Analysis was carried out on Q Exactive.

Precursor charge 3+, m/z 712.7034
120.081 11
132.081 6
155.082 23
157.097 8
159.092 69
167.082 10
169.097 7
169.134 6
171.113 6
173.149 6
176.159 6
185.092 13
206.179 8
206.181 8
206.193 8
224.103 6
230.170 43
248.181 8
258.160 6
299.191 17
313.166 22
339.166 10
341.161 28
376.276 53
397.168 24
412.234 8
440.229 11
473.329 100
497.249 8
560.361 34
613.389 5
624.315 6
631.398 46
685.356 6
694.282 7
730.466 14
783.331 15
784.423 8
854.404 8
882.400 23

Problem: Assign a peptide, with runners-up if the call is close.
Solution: (tmt)-S(ph)PSMAVPSPGWVASPK(tmt) (0.98)

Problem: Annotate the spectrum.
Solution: {"155.082": "int(PG)", "157.097": "int(PS-CO)", "159.092": "imm. W", "167.082": "int(PS-H2O)", "171.113": "int(AV)", "185.092": "int(PS)", "230.170": "tag ion", "339.166": "int(PSPG)", "341.161": "int(PGW)", "376.276": "y1", "397.168": "b1", "440.229": "int(PGWV)", "473.329": "y2", "560.361": "y3", "613.389": "y4-H2O", "624.315": "int(PSPGWV)", "631.398": "y4", "685.356": "b5-H3PO4", "694.282": "b4-H2O", "730.466": "y5", "783.331": "b5", "784.423": "b6-H3PO4", "854.404": "a6", "882.400": "b6"}

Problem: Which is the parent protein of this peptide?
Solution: B-cell CLL/lymphoma 9-like protein (BCL9L, Q86UU0), residues 997 to 1012.

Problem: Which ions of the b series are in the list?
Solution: b1, b5 and b6.

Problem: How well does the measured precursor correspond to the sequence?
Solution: Theoretical m/z = 712.7037, thus error = -0.4 ppm.

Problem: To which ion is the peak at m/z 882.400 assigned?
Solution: mz=882.400; ion=b6; description=the first 6 residues (SPSMAV), charge 1+